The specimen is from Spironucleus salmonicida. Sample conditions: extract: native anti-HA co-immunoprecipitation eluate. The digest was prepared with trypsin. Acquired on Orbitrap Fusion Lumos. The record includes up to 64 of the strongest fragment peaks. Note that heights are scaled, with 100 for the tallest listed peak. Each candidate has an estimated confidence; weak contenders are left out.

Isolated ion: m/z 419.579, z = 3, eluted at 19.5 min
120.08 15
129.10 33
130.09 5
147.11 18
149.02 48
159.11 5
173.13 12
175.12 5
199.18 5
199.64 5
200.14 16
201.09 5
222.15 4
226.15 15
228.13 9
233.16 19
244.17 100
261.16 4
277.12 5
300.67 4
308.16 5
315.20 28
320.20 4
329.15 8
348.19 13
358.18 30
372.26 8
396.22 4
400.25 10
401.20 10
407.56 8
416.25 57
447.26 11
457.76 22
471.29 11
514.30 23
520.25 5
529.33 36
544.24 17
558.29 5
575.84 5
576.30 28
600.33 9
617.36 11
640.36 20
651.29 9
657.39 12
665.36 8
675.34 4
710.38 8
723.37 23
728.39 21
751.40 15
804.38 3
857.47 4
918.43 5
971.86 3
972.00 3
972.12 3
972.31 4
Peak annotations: {"y1": 147.11, "y2": 244.17, "y3": 315.20, "y4": 416.25, "y5": 529.33, "y6": 657.39, "y8": 857.47, "b2": 200.14, "b4": 400.25, "b5": 471.29, "b6": 600.33, "b6(2+)": 300.67, "b7": 728.39, "y1-H2O": 129.10, "y1-NH3": 130.09, "y2-H2O": 226.15, "y6-NH3": 640.36, "y6-H2O(2+)": 320.20, "b7-H2O": 710.38, "a4": 372.26, "int(AE)": 201.09, "int(AEQ)": 329.15, "int(SIAE)": 401.20}
Peptide matches:
1) AKSIAEQITAPK	99%
Mods: none | Chemical formula: C55H97N15O18 | Calculated mass: 1255.7136 Da | Matched intensity: 52% | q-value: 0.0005 | Measured neutral mass: 1255.715 Da | Residues whose order the peaks leave open: A1-K2, S3-I4
Further peaks fit a co-eluting peptide: IFEVSNK, 2+, precursor 418.73. Ions: b2 261.16, y3 348.19, y4 447.26, b5 576.30, y6 723.37